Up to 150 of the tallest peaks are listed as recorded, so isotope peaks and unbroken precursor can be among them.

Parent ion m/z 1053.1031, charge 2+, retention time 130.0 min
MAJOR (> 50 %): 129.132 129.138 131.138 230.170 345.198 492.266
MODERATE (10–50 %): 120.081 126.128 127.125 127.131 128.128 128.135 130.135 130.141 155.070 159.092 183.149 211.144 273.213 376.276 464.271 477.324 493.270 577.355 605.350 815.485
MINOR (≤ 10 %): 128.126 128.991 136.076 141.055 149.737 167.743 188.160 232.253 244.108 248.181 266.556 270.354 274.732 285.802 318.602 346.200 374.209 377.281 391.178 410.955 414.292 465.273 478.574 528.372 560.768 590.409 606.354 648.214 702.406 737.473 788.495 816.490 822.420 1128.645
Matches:
#1 [+229.1629]-DFLPLYFGWFLTK[+229.1629] - 99%
PTMs: a TMT 6/10/11-plex tag on the N-terminus and a TMT 6/10/11-plex tag on K13
Error: +5.4 ppm
Intensity explained: 88%
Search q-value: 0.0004
From protein: 2',3'-cyclic-nucleotide 3'-phosphodiesterase (Cnp, P16330)
Location: 183-195
Protein's organism: Mus musculus
Observed mass: 2104.192 Da
Order not shown by the fragments: Y6-W9
Peak labels: 376.276 = y(1), 477.324 = y(2), 590.409 = y(3), 737.473 = y(4), 345.198 = b(1), 492.266 = b(2), 605.350 = b(3), 702.406 = b(4), 815.485 = b(5), 464.271 = a(2), 577.355 = a(3), 183.149 = internal-LP-CO, 211.144 = internal-LP, 244.108 = internal-GW, 374.209 = internal-PLY, 391.178 = internal-FGW, 120.081 = immonium F, 136.076 = immonium Y, 159.092 = immonium W, 230.170 = cleaved tag, 126.128 = reporter ion, 127.125 = reporter ion, 127.131 = reporter ion, 128.126 = reporter ion, 128.128 = reporter ion, 128.135 = reporter ion, 129.132 = reporter ion, 129.138 = reporter ion, 130.135 = reporter ion, 130.141 = reporter ion, 131.138 = reporter ion, 346.200 = b(1) M+1, 377.281 = y(1) M+1, 465.273 = a(2) M+1, 493.270 = b(2) M+1, 606.354 = b(3) M+1, 816.490 = b(5) M+1

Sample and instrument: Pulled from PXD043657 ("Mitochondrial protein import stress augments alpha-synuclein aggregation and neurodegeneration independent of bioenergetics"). The sample comes from Mus musculus. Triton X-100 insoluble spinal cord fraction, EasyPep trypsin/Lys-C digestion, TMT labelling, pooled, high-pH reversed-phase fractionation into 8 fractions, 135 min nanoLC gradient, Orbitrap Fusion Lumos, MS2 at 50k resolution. Sample conditions: material: spinal cord, Triton X-100 insoluble fraction; extract: 0.5% Triton X-100 insoluble fraction. Proteolysis was carried out with trypsin. Spectra from Orbitrap Fusion Lumos.